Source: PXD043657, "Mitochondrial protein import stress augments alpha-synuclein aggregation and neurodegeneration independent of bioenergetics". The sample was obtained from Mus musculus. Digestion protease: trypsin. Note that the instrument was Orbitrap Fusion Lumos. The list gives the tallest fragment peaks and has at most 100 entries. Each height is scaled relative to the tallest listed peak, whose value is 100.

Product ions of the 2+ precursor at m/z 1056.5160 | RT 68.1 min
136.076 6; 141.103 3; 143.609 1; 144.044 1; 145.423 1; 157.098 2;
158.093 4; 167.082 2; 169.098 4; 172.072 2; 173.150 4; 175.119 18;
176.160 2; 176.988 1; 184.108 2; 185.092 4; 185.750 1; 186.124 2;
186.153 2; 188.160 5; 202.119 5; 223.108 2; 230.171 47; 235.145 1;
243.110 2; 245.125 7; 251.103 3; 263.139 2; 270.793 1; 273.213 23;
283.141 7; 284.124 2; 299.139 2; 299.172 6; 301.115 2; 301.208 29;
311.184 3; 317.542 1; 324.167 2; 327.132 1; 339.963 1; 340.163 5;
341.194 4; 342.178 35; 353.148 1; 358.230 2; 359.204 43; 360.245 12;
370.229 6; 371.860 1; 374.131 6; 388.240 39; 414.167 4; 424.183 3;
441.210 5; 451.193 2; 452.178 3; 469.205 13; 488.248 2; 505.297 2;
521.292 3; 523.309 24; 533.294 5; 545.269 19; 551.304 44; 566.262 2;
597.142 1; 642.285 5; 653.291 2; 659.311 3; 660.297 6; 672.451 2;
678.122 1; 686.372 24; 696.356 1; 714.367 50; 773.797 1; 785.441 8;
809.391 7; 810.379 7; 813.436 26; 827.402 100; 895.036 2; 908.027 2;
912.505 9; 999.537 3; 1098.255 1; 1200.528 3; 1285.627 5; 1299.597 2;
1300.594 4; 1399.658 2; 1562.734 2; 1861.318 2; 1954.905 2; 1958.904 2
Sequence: [TMT6plex]-ASYYVVSGNDPANGEPSR
Assignment confidence: 99%
Matched intensity: 88%
Cleavages seen: 13 of 17
Taxon: Mus musculus
Residues the ladder does not order: G8-D10, P11-A12, P16-S17
Ions assigned: 136.076 imm. Y; 141.103 int. PA-CO; 157.098 int. PS-CO; 158.093 y1-NH3; 167.082 int. PS-H2O; 169.098 int. PA; 172.072 int. GN; 175.119 y1; 185.092 int. PS; 223.108 int. SY-CO; 230.171 cleaved tag; 235.145 int. YV-CO; 243.110 int. ANG; 245.125 y2-NH3; 251.103 int. SY; 263.139 int. YV; 273.213 a1; 283.141 int. PAN; 284.124 int. DPA; 299.139 int. YY-CO; 301.115 int. NGE; 301.208 b1; 327.132 int. YY; 340.163 int. PANG; 341.194 y3-H2O; 342.178 y3-NH3; 359.204 y3; 360.245 a2; 370.229 b2-H2O; 374.131 int. SGND; 388.240 b2; 414.167 int. SYY; 469.205 int. PANGE; 488.248 y4; 523.309 a3; 533.294 b3-H2O; 545.269 y5; 551.304 b3; 566.262 int. PANGEP; 642.285 y6-NH3; 659.311 y6; 686.372 a4; 696.356 b4-H2O; 714.367 b4; 785.441 a5; 809.391 y8-H2O; 810.379 y8-NH3; 813.436 b5; 827.402 y8; 912.505 b6; 999.537 b7; 1200.528 y12; 1285.627 b10; 1299.597 y13